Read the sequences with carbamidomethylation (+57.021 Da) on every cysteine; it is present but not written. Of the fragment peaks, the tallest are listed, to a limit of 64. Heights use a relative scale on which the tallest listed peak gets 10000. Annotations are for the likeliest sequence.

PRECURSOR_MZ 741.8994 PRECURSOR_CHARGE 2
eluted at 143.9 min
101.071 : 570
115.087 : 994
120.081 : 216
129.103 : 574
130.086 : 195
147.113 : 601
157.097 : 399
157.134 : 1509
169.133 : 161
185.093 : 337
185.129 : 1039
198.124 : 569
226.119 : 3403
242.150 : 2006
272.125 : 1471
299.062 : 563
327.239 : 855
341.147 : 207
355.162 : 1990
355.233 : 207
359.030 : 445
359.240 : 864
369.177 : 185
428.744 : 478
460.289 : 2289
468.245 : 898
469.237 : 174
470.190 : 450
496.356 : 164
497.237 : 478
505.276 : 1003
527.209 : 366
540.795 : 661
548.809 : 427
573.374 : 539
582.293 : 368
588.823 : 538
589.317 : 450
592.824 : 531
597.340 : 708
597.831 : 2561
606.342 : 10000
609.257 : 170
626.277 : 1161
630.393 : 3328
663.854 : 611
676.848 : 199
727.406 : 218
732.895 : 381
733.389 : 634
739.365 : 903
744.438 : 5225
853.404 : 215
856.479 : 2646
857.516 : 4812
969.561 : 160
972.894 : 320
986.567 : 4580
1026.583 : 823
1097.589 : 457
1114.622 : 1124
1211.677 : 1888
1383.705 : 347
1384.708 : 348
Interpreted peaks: 606.34 = y11^2, 744.44 = y7, 857.52 = y8, 986.57 = y9, 226.12 = int(PQ), 630.39 = y6, 597.83 = y11-NH3^2, 460.29 = y4, 355.16 = int(PQE), 1211.68 = y11, 272.13 = b3, 626.28 = b6, 1114.62 = y10, 185.13 = y2-H2O, 739.37 = b7, 468.25 = int(PQEL), 359.24 = y3, 597.34 = y11-H2O^2, 733.39 = precursor-NH3^2, 663.85 = y12^2, 129.10 = a2, 101.07 = immonium Q, 198.12 = int(PQ-CO), 573.37 = y5, 497.24 = b5, 1097.59 = y10-NH3, 470.19 = int(DPQE), 548.81 = y10-H2O^2, 157.10 = b2, 732.90 = precursor-H2O^2, 582.29 = int(PQELN), 727.41 = y7-NH3, 853.40 = b8, 341.15 = int(DPQ), 369.18 = b4, 609.26 = b6-NH3
Call: VGDPQELNGITRAL (near certain)
Mods: none; Chemical formula: C63H107N19O22; Calculated monoisotopic mass: 1481.7838 Da; Precursor mass error: +0.3 ppm; Matched intensity: 76%; Bond coverage: 10 of 13; Protein: Fatty acid synthase (FASN, P49327); Location: 299-312; Taxon: Homo sapiens; Residues whose order the peaks leave open: V1-G2, R12-L14

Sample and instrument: In terms of species, the sample is from Homo sapiens. The sample: method: Q Exactive, LC-MS/MS. The technique used to fragment the peptides was HCD.